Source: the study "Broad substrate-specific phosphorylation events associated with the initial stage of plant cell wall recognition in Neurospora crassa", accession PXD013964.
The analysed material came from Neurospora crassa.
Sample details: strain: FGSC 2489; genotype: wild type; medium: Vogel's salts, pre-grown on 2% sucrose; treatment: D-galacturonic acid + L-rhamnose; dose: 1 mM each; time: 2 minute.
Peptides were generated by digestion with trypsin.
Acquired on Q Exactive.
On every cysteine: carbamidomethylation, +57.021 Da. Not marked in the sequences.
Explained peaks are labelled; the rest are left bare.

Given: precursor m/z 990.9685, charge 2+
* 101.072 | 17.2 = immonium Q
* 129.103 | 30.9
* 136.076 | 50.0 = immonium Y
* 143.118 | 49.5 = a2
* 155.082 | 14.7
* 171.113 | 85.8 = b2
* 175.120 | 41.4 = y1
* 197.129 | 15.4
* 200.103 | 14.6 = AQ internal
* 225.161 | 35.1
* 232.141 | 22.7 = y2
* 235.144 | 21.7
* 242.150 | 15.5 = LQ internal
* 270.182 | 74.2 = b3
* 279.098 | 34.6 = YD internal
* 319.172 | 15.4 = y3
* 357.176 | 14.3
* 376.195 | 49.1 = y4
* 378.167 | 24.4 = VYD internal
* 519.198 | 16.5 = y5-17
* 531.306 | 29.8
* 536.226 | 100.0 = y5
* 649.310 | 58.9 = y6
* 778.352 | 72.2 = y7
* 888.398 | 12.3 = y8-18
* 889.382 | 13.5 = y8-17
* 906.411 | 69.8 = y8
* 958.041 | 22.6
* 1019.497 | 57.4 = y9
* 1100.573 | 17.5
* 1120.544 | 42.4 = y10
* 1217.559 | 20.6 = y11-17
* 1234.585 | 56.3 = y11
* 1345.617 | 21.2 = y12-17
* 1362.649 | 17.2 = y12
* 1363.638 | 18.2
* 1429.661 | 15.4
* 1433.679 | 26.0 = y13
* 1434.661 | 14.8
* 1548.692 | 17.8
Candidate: GLVYDAQNTLQEICGSGR (confidence 90%)
Mods: only the fixed ones
Precursor mass error: -7.4 ppm
Intensity explained: 80%
Bonds covered: 15 of 17
Protein: Eukaryotic translation initiation factor 3 subunit C (nip-1, Q7SBD4)
Residues: 564-581
Organism: Neurospora crassa
Precursor neutral mass: 1979.922 Da
Order not shown by the fragments: G1-L2, Y4-D5